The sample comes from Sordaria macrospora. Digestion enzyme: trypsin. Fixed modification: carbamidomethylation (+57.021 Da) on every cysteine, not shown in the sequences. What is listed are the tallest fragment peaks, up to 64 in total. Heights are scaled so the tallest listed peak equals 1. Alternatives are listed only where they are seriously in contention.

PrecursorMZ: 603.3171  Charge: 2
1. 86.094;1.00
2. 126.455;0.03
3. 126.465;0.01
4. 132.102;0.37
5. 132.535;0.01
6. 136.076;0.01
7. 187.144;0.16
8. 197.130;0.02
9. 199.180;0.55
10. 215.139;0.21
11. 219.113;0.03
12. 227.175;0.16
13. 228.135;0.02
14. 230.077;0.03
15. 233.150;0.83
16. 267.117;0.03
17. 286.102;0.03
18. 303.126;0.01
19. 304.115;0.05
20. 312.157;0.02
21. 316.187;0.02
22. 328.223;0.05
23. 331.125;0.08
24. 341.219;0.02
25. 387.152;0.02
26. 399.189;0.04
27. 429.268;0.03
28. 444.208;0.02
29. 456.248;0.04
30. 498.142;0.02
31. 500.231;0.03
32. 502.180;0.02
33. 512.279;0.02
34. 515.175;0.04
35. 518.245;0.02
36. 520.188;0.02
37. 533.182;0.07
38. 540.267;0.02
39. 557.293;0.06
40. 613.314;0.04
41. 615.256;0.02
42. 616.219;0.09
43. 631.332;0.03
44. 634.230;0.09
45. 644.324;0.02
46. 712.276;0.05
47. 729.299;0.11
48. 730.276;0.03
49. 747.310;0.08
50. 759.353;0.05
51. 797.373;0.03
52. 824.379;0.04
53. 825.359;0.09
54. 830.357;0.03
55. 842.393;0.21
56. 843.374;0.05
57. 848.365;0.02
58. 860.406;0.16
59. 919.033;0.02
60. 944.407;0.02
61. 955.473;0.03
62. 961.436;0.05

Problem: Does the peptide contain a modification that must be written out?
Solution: None to report.

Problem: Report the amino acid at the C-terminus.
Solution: Leucine or isoleucine [L/I].

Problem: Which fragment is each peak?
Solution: 132.102 is y1 +L; 233.150 is y2 +T; 227.175 is b2 +LI; 341.219 is b3 +N; 456.248 is b4 +D; 557.293 is b5 +T; 644.324 is b6 +S; 759.353 is b7 +D; 860.406 is b8 +T; 215.139 is y2-H2O; 328.223 is y3-H2O; 429.268 is y4-H2O; 631.332 is y6-H2O; 540.267 is b5-NH3; 842.393 is b8-H2O; 843.374 is b8-NH3; 955.473 is b9-H2O; 199.180 is a2; 228.135 is internal IN; 230.077 is internal ND; 286.102 is internal DTS-H2O; 304.115 is internal DTS; 316.187 is internal TLT; 331.125 is internal NDT; 444.208 is internal INDT; 86.094 is immonium L/I

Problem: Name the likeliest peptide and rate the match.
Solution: LINDTSDTLTL
Certainty: 99%